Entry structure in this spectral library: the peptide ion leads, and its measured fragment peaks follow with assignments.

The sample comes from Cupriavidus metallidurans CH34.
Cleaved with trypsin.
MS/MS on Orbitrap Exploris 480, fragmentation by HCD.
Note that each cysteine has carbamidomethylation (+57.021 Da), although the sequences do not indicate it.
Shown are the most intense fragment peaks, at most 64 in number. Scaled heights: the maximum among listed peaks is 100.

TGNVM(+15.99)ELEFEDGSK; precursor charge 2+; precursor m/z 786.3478
157.134 6
159.077 11 b2
159.092 6
173.092 63
175.118 8
185.128 8
185.164 21
186.124 7
201.085 5
201.125 9
213.160 15
241.155 16
268.166 6
273.119 17 b3
286.176 100
286.213 8
291.167 13 y3
299.136 5
347.229 11
357.249 9
367.234 5
385.242 29
406.189 9 y4
413.235 5
535.233 10 y5
562.292 5
589.325 13
640.280 6
648.277 8 b6
682.303 8 y6
704.358 6
793.337 7 y7-H2O
795.359 6
811.355 12 y7
812.372 12
813.379 22
845.411 20
855.396 12
856.381 6
924.425 15 y8
955.459 7
984.439 14
1002.459 8
1013.464 6
1053.463 10 y9
1055.478 33
1073.485 13
1136.528 7
1168.564 29
1170.549 9
1186.577 10
1187.563 5
1200.502 9 y10
Est. probability: 0.99

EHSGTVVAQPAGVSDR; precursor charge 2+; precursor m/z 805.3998
152.057 6
156.077 6
166.061 10
175.119 34 y1
176.082 5
194.092 4
204.077 5
221.079 3
221.103 25
225.099 7 int(HS)
239.114 12 a2
249.098 60 b2-H2O
250.083 12
267.108 99 b2
318.122 4
325.190 3 int(PAGV)
327.168 3
336.129 18 b3-H2O
354.140 22 b3
360.151 4 y3-NH3
375.141 6
377.177 7 y3
393.150 10 b4-H2O
411.162 6 b4
466.204 4
476.186 23
494.199 21 b5-H2O
512.209 11 b5
527.247 3 int(PAGVSD)
533.270 9 y5
547.263 7
549.241 3
565.272 8
575.256 15
583.282 6 a6
593.266 25 b6-H2O
604.309 4 y6
611.279 18 b6
674.323 4
682.347 3
684.335 11 y7-NH3
692.336 11 b7-H2O
701.357 78 y7
710.354 11
731.870 5 y15-H2O++
732.386 3
740.876 8 y15++
763.370 6 b8-H2O
781.388 7 b8
787.388 5
796.398 5 precursor-H2O++
811.408 4 y8-H2O
812.398 9
829.418 25 y8
891.432 4 b9-H2O
900.452 73 y9
909.443 8 b9
982.496 3 y10-NH3
999.520 69 y10
1098.588 42 y11
1199.643 15 y12
1256.660 49 y13
1325.675 14 y14-H2O
1343.690 100 y14
Est. probability: 0.99

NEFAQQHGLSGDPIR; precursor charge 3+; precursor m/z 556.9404
157.060 6
157.095 5
158.092 5 y1-NH3
159.076 8
169.097 5
171.075 10
175.119 30 y1
181.060 10
185.055 8
187.071 9
191.118 5 int(FA-CO)
198.087 8
199.070 14
201.087 5
203.120 7
204.134 4
216.098 38 a2
219.110 4 int(FA)
226.081 11 b2-H2O
244.094 18 b2
249.096 5
257.123 4 int(QQ)
287.101 5
298.176 8
299.173 7
308.160 23
311.170 4
326.171 100 int(DPI)
329.111 4
329.185 5
347.169 6 int(FAQ)
357.105 7
363.202 27
368.227 6 y3-NH3
381.214 25
385.256 82 y3
439.198 10
470.271 7
476.252 10 y9++
497.269 6
503.290 6
527.288 9
528.242 5
531.268 4 y10-H2O++
531.774 8 y10-NH3++
539.294 21 y5-H2O
540.285 9 y10++
567.250 7
586.792 4
595.303 5 y11-H2O++
595.800 6 y11-NH3++
609.312 5
612.289 4
639.828 7 y12++
640.331 8 y12++ 13C
640.842 4
644.333 18 y6
701.257 5
713.360 6 y13++
757.416 9 y7
814.441 38 y8
951.495 19 y9
1041.480 5
1079.550 6 y10
Est. probability: 0.99

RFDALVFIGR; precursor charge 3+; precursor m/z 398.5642
128.983 13
129.102 42
130.086 39
143.119 18
147.113 29
157.895 10
175.119 14 y1
183.149 14
187.071 21
199.108 11
226.670 12
232.141 21 y2
233.163 14
252.136 15
345.225 22 y3
352.159 16
374.170 38
390.619 12
395.158 20
410.162 100
419.205 24 b3
480.329 34
490.242 39 b4
492.291 51 y4
518.259 16
579.401 23
603.329 45 b5
674.409 14
745.260 13
853.622 10
Est. probability: 0.99